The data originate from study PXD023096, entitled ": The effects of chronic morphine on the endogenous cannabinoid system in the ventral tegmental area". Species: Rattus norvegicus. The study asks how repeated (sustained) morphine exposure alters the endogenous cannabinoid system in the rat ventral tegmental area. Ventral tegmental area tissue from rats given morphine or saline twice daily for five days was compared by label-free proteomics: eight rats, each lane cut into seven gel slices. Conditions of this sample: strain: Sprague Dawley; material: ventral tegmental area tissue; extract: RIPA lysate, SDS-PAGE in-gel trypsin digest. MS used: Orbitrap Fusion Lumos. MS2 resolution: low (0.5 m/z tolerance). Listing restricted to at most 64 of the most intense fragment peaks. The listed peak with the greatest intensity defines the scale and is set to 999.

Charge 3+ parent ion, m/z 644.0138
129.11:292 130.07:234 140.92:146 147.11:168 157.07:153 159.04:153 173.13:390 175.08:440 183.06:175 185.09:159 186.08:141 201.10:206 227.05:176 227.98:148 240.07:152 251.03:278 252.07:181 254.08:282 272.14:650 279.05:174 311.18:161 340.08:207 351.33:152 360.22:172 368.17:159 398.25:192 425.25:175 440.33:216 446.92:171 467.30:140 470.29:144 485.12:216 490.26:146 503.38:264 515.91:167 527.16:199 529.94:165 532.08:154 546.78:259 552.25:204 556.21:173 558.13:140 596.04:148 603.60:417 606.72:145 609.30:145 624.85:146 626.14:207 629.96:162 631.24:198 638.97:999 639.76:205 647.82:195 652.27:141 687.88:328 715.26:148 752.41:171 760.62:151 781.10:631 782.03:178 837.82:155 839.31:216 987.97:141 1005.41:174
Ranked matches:
#1 ASIGNIALSPSPVRKS[Phospho]PR (prob. 65%)
#2 ASIGNIALSPS[Phospho]PVRKSPR (prob. 30%)
Protein's organism: Rattus norvegicus
Identified fragments (best match): {"y_1-H2O": 157.07, "b_2": 159.04, "y_1": 175.08, "b_3-H2O or y_2-H2O": 254.08, "y_2 or b_3": 272.14, "b_4-H2O": 311.18, "b_5-H2O": 425.25, "y_9²⁺": 552.25, "b_6": 556.21, "y_11-H3PO4²⁺": 603.60, "b_7-H2O": 609.30, "y_12-H3PO4²⁺": 638.97, "y_11²⁺": 652.27, "y_12²⁺": 687.88, "b_16-H3PO4²⁺ or y_15-H3PO4²⁺": 781.10}